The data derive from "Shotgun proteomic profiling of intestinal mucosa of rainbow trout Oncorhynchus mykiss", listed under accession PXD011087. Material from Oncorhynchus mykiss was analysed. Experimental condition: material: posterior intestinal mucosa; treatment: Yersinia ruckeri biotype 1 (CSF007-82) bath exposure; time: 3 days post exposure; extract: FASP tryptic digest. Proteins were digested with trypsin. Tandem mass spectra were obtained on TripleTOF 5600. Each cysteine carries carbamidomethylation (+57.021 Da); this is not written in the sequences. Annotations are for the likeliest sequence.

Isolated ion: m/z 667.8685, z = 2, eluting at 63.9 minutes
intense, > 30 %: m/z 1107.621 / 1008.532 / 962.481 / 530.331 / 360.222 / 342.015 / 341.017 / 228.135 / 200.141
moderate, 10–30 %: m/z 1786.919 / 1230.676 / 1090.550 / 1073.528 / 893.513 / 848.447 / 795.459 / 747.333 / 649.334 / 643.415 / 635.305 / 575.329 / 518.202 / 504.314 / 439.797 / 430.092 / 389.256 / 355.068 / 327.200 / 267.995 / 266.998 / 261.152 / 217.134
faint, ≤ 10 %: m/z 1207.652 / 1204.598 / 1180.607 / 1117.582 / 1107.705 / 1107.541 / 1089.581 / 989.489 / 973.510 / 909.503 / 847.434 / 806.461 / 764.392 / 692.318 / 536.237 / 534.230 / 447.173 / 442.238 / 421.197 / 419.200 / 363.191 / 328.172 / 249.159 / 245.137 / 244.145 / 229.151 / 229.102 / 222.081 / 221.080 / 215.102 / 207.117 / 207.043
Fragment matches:
* 261.152 = y2 +NK
* 360.222 = y3 +V
* 530.331 = y5 +GI
* 643.415 = y6 +I
* 806.461 = y7 +Y
* 893.513 = y8 +S
* 1008.532 = y9 +D
* 1107.621 = y10 +V
* 228.135 = b2 +NL
* 327.200 = b3 +V
* 442.238 = b4 +D
* 692.318 = b6 +SY
* 1089.581 = y10-H2O
* 200.141 = a2
* 215.102 = int. VD
Proposed sequence: NLVDSYIGIVNK
Confidence: 0.99
Lower-ranked matches: -
PTMs: none
Molecular formula: C60H99N15O19